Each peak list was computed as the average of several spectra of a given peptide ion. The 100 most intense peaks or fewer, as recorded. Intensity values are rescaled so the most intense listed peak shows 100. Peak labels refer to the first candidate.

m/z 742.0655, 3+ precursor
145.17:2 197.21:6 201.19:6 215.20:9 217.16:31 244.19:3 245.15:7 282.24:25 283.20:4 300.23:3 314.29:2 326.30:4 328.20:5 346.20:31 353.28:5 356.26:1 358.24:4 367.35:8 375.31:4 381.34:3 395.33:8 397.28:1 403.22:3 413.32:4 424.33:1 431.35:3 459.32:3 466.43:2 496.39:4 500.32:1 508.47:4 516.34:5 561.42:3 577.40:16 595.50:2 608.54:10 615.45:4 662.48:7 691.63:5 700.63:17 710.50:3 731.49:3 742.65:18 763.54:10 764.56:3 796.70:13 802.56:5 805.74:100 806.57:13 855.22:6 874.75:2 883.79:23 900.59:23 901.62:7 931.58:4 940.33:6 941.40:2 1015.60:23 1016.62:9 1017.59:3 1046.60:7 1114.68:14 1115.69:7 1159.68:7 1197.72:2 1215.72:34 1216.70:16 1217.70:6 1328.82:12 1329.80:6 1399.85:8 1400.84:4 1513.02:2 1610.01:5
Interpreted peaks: 375.31 = y3+ +TVR; 561.42 = y5+ +SV; 662.48 = y6+ +T; 763.54 = y7+ +T; 900.59 = y8+ +H; 1015.60 = y9+ +D; 508.47 = y9++; 1114.68 = y10+ +V; 1215.72 = y11+ +T; 608.54 = y11++; 1328.82 = y12+ +I; 1399.85 = y13+ +A; 700.63 = y13++; 1513.02 = y14+ +L; 1610.01 = y15+ +P; 805.74 = y15++; 855.22 = y16++ +V; 883.79 = y17++ +G; 940.33 = y18++ +I; 217.16 = b2+ +TD; 346.20 = b3+ +E; 459.32 = b4+ +I; 516.34 = b5+ +G; 615.45 = b6+ +V; 731.49 = b14++; 358.24 = y3-NH3+; 1197.72 = y11-H2O+; 796.70 = y15-H2O++; 328.20 = b3-H2O+; 496.39 = b10-H2O++; 764.56 = y7+ isotope; 901.62 = y8+ isotope; 1016.62 = y9+ isotope; 1115.69 = y10+ isotope; 1216.70 = y11+ isotope; 1329.80 = y12+ isotope; 1400.84 = y13+ isotope
Leading candidate: TDEIGVPLAITVDHTTSVTVR
Conf.: 0.99
Mods: none
Elemental formula: C96H162N26O34
Bonds covered: 16 of 20
Order not fixed by the main ion series: T1-D2, S17-V18, T19-R21

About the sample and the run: The sample under study is from Zea mays. Peptides were fragmented with HCD. Fragments were measured at unit resolution, so match them within 0.5 m/z.